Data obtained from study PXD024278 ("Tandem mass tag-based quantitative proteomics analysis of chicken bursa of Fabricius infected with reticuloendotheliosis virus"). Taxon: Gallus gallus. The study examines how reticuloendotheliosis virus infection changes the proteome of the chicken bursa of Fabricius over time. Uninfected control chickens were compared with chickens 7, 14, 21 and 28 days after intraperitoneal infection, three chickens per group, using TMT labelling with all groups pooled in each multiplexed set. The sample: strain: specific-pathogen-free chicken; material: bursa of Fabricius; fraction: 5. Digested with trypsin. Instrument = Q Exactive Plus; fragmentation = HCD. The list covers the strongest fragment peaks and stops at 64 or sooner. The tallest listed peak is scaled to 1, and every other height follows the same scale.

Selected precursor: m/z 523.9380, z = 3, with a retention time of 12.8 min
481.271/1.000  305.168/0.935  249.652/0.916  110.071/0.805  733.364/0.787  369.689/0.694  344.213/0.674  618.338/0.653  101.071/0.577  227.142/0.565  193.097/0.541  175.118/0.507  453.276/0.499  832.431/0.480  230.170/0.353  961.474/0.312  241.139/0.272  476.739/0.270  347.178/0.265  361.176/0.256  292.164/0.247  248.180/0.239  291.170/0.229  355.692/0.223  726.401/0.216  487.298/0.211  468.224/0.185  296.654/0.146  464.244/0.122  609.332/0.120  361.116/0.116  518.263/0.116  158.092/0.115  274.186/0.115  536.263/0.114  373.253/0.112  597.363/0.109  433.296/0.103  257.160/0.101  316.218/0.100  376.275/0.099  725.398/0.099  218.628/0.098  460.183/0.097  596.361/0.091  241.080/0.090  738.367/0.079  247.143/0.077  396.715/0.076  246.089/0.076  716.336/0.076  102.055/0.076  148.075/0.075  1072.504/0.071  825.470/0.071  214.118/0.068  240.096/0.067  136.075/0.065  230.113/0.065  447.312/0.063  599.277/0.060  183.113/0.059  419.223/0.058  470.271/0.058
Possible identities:
- [TMT6plex]-NHQEVDMNVVR - 99%
Mods: a TMT 6/10/11-plex tag on the N-terminus; Chemical formula: C62[13C]4H109N20[15N]O21S; Calculated monoisotopic mass: 1568.7932 Da; Explained intensity: 71%; Bonds covered: 10 of 10; Protein match: Transcription factor RelB homolog (RELB, P51509); Position in protein: 270-280; Measured neutral mass: 1568.792 Da
Peak annotations: 481.271 -> b(2), 305.168 -> b(3)++, 110.071 -> imm H, 733.364 -> y(6), 369.689 -> b(4)++, 344.213 -> b(1), 618.338 -> y(5), 101.071 -> imm Q, 175.118 -> y(1), 453.276 -> a(2), 832.431 -> y(7), 230.170 -> cleaved tag, 961.474 -> y(8), 241.139 -> b(2)++, 476.739 -> b(6)++, 361.176 -> b(4)-NH3++, 487.298 -> y(4), 468.224 -> b(6)-NH3++, 296.654 -> b(3)-NH3++, 464.244 -> b(2)-NH3, 609.332 -> b(3), 361.116 -> int(DMN), 518.263 -> precursor-NH3+++, 158.092 -> y(1)-NH3, 274.186 -> y(2), 536.263 -> y(9)-H2O++, 373.253 -> y(3), 257.160 -> y(2)-NH3, 316.218 -> a(1), 460.183 -> int(VDMN), 738.367 -> b(4), 246.089 -> int(MN), 716.336 -> y(6)-NH3, 102.055 -> imm E, 1072.504 -> y(9)-NH3, 214.118 -> int(NV), 599.277 -> b(8)++, 419.223 -> b(5)++, 470.271 -> y(4)-NH3